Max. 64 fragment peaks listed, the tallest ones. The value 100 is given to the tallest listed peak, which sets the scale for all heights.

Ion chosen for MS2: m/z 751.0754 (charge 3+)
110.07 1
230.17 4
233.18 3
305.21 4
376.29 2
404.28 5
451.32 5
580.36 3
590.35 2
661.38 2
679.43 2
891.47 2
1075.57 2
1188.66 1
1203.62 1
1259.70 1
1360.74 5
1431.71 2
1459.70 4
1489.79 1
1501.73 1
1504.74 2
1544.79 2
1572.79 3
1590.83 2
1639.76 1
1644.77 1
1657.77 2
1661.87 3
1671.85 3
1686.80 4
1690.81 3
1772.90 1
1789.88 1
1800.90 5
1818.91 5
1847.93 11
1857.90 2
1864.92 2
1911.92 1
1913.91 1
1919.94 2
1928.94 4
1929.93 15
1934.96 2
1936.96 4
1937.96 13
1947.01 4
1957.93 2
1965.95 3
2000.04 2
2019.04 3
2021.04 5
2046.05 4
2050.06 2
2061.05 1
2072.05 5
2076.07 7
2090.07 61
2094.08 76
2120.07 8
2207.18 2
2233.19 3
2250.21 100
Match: none found
Precursor neutral mass: 2250.204 Da

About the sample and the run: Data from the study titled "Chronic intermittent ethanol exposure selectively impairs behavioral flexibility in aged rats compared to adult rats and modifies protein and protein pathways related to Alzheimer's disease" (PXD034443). Sampled organism(s): Rattus norvegicus. The sample: material: hippocampus; time: aged (70 weeks old at start); tmt mix: ethanol gavage and water gavage rats; fraction: 24. The peptides result from digestion with trypsin. Data acquired on Q Exactive HF.